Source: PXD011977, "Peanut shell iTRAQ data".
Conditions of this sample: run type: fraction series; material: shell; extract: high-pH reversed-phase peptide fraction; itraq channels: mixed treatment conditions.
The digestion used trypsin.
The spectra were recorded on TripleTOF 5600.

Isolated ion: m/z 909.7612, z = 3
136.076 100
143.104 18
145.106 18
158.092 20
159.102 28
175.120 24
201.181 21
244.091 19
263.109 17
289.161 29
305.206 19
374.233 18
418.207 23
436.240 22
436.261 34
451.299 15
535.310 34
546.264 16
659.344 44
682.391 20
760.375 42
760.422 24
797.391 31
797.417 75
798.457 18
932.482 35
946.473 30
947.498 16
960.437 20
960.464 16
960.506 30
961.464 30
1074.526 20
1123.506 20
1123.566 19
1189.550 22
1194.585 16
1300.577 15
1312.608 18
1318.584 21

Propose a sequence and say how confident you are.
(+304.21)-MVFDYYASGAEDQWTLQENR
Probability correct: 0.99

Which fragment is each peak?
[(136.076, "immonium Y"), (158.092, "y1-NH3"), (175.120, "y1"), (244.091, "int DQ"), (289.161, "y2"), (418.207, "y3"), (436.261, "b1"), (546.264, "y4"), (659.344, "y5"), (682.391, "b3"), (797.417, "b4"), (932.482, "a5"), (946.473, "y7"), (960.464, "b5"), (1074.526, "y8"), (1123.566, "b6"), (1189.550, "y9"), (1194.585, "b7"), (1300.577, "y10-H2O"), (1318.584, "y10")]

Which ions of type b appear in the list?
b1, b3, b4, b5, b6 and b7.